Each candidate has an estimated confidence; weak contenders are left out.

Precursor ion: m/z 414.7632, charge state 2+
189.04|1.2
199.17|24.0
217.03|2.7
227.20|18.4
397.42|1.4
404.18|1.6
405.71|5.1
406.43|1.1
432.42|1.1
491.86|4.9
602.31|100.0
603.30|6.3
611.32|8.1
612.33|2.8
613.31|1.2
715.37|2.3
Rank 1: LIGIDAVK
Chance of being right: 0.90
Chemical formula: C38H69N9O11
Intensity explained: 87%
Bond coverage: 3 of 7
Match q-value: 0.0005
Precursor neutral mass: 827.512 Da
Order not fixed by the main ion series: G3-I4, D5-K8
Peak annotations: a2 at 199.17 | y4++ at 217.03 | b2 at 227.20 | prec-H2O++ at 405.71 | y6 at 602.31 | y6 isotope at 603.30 | y7 at 715.37

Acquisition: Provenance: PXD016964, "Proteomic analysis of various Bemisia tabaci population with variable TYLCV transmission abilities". The sample was obtained from Bemisia tabaci. The sample: material: whole adult insects; medium: cotton seedlings. The peptides result from digestion with trypsin. What were the spectra measured on? LTQ Orbitrap Velos. Expect fragment mass errors of up to 0.5 m/z.